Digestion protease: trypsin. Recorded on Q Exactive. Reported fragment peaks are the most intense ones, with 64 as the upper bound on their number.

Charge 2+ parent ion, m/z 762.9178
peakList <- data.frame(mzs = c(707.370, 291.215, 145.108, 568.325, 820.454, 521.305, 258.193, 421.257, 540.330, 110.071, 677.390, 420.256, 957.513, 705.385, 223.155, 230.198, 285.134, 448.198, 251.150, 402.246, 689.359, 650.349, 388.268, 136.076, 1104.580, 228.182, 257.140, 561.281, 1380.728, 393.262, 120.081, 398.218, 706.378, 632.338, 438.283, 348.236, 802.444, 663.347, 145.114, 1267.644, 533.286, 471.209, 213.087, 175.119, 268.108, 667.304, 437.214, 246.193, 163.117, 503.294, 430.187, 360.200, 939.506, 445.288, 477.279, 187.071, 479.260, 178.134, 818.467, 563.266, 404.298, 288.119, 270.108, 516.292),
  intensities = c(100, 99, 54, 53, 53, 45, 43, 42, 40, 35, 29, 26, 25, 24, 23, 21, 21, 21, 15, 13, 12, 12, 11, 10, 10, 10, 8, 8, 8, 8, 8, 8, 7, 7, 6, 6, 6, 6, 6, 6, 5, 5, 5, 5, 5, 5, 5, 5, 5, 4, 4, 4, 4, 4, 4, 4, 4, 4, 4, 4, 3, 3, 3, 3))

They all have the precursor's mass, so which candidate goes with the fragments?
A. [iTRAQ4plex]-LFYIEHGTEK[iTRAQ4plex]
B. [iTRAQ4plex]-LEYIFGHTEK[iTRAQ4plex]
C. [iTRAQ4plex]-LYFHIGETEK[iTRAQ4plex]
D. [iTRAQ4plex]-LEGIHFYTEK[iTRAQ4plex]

[iTRAQ4plex]-LYFHIGETEK[iTRAQ4plex] (C). The b and y ions that match come to 8 for A, 5 for B, 15 for C and 5 for D.

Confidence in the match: 99%
Annotation: 291.215: y1+ | 420.256: y2+ | 521.305: y3+ | 650.349: y4+ | 707.370: y5+ | 820.454: y6+ | 957.513: y7+ | 479.260: y7++ | 1104.580: y8+ | 1267.644: y9+ | 258.193: b1+ | 421.257: b2+ | 568.325: b3+ | 705.385: b4+ | 818.467: b5+ | 402.246: y2-H2O+ | 503.294: y3-H2O+ | 632.338: y4-H2O+ | 689.359: y5-H2O+ | 802.444: y6-H2O+ | 939.506: y7-H2O+ | 230.198: a1+ | 393.262: a2+ | 540.330: a3+ | 677.390: a4+ | 187.071: int. GE | 223.155: int. HI-CO | 251.150: int. HI | 257.140: int. FH-CO | 270.108: int. GET-H2O | 285.134: int. FH | 288.119: int. GET | 398.218: int. FHI | 437.214: int. HIGE | 448.198: int. YFH | 561.281: int. YFHI | 110.071: immonium H | 120.081: immonium F | 136.076: immonium Y | 145.108: whole tag